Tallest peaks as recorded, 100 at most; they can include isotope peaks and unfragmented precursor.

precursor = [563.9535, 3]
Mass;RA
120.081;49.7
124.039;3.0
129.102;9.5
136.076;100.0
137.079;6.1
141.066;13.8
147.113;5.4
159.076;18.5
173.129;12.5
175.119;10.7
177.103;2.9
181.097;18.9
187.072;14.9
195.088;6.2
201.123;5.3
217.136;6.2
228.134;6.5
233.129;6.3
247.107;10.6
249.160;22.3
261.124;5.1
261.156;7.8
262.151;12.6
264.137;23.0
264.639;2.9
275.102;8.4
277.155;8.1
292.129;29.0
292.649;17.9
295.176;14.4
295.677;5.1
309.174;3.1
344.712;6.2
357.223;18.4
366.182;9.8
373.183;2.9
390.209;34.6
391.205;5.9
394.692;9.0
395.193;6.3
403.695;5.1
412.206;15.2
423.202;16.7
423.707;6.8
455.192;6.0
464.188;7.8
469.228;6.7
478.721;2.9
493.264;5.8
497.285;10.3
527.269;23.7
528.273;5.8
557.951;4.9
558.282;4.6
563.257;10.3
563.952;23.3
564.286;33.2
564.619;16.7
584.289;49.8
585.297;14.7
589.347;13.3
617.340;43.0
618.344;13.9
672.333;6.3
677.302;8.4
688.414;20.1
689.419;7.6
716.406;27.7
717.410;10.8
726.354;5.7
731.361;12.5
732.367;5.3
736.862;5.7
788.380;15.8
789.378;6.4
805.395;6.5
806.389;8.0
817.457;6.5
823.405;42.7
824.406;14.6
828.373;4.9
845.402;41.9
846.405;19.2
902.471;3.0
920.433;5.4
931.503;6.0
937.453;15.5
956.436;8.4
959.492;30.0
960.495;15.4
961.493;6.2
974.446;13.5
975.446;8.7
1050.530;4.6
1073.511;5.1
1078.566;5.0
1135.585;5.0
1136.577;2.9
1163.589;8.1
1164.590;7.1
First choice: SLRPYVEGGFGHQSR (prob. 99%)
PTMs: none
Chemical formula: C74H112N24O22
Mass error: +0.2 ppm
Intensity explained: 71%
Backbone bonds with an ion: 12 of 14
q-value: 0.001
Observed mass: 1688.839 Da
Specificity: one end was not made by the enzyme
Labelled peaks:
175.119 y1
262.151 y2
390.209 y3
527.269 y4
264.137 y4++
584.289 y5
292.649 y5++
731.361 y6
366.182 y6++
788.380 y7
394.692 y7++
845.402 y8
423.202 y8++
974.446 y9
1073.511 y10
201.123 b2
357.223 b3
617.340 b5
309.174 b5++
716.406 b6
902.471 b8
959.492 b9
1163.589 b11
373.183 y3-NH3
828.373 y8-NH3
956.436 y9-H2O
478.721 y9-H2O++
736.862 y13-NH3++
173.129 a2
589.347 a5
688.414 a6
931.503 a9
1135.585 a11
557.951 parent-H2O+++
563.952 parent+++
159.076 int EG-CO
187.072 int EG
195.088 int GH
233.129 int PY-CO
261.124 int PY
120.081 imm. F
136.076 imm. Y
137.079 imm. Y isotope
264.639 y4++ isotope
395.193 y7++ isotope
423.707 y8++ isotope
528.273 y4 isotope
558.282 parent-H2O+++ isotope
564.286 parent+++ isotope
564.619 parent+++ 2nd isotope
585.297 y5 isotope
618.344 b5 isotope
689.419 a6 isotope
717.410 b6 isotope
732.367 y6 isotope
789.378 y7 isotope
846.405 y8 isotope
960.495 b9 isotope
961.493 b9 2nd isotope
975.446 y9 isotope
1164.590 b11 isotope

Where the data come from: Protease for the digest: trypsin. The mass spectrometer was Q Exactive.